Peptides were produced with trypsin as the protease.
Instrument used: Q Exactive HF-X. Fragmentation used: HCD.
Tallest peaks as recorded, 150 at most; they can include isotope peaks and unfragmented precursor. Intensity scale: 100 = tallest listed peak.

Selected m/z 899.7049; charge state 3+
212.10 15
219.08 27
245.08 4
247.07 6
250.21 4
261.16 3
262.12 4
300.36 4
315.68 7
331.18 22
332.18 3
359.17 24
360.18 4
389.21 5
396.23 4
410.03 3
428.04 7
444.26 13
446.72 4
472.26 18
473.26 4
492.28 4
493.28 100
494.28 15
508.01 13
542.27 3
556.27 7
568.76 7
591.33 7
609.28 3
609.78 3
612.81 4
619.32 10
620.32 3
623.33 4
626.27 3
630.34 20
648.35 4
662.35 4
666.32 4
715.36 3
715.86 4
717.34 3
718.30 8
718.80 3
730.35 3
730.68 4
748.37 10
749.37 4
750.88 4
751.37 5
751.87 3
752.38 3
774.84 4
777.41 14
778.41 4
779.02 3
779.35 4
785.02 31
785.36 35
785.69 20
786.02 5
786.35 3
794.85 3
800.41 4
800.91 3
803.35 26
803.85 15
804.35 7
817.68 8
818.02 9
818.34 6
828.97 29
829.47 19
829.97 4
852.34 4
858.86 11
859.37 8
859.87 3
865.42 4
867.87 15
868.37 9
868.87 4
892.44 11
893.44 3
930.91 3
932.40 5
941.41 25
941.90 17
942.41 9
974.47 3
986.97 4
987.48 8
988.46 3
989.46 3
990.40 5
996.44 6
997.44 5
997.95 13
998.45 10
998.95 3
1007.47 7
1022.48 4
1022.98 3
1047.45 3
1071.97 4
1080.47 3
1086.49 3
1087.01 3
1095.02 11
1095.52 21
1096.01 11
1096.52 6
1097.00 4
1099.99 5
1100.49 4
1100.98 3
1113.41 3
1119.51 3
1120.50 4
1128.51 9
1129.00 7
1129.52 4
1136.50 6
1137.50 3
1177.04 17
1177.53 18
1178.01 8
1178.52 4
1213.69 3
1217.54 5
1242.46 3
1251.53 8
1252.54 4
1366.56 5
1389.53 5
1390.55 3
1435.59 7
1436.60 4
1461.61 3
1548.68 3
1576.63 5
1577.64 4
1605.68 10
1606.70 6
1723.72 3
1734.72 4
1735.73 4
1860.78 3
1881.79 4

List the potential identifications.
DMPGGFLFEGLS[Phospho]DDEDDFHPNTR[Label:13C(6)] - confident, 99%

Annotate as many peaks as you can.
| m/z | ion |
|---|---|
| 396.23 | y3+ |
| 493.28 | y4+ |
| 630.34 | y5+ |
| 315.68 | y5++ |
| 777.41 | y6+ |
| 389.21 | y6++ |
| 892.44 | y7+ |
| 446.72 | y7++ |
| 1007.47 | y8+ |
| 1136.50 | y9+ |
| 568.76 | y9++ |
| 1251.53 | y10+ |
| 626.27 | y10++ |
| 1366.56 | y11+ |
| 852.34 | y14++ |
| 990.40 | y16++ |
| 817.68 | y21+++ |
| 247.07 | b2+ |
| 1435.59 | y12-H3PO4+ |
| 718.30 | y12-H3PO4++ |
| 1548.68 | y13-H3PO4+ |
| 774.84 | y13-H3PO4++ |
| 1605.68 | y14-H3PO4+ |
| 803.35 | y14-H3PO4++ |
| 867.87 | y15-H3PO4++ |
| 1881.79 | y16-H3PO4+ |
| 941.41 | y16-H3PO4++ |
| 997.95 | y17-H3PO4++ |
| 1099.99 | y19-H3PO4++ |
| 1128.51 | y20-H3PO4++ |
| 1177.04 | y21-H3PO4++ |
| 219.08 | a2+ |
| 212.10 | int. PN |
| 245.08 | int. DE |
| 261.16 | int. FL |
| 262.12 | int. GGF |
| 359.17 | int. PGGF |
| 472.26 | int. PGGFL |
| 619.32 | int. PGGFLF |
| 360.18 | int. PGGF 13C |
| 473.26 | int. PGGFL 13C |
| 494.28 | y4+ 13C |
| 620.32 | int. PGGFLF 13C |
| 718.80 | y12-H3PO4++ 13C |
| 778.41 | y6+ 13C |
| 803.85 | y14-H3PO4++ 13C |
| 804.35 | y14-H3PO4++ 13C2 |
| 818.02 | y21+++ 13C |
| 868.37 | y15-H3PO4++ 13C |
| 868.87 | y15-H3PO4++ 13C2 |
| 893.44 | y7+ 13C |
| 998.45 | y17-H3PO4++ 13C |
| 998.95 | y17-H3PO4++ 13C2 |
| 1100.49 | y19-H3PO4++ 13C |
| 1137.50 | y9+ 13C |
| 1252.54 | y10+ 13C |
| 1436.60 | y12-H3PO4+ 13C |
| 1606.70 | y14-H3PO4+ 13C |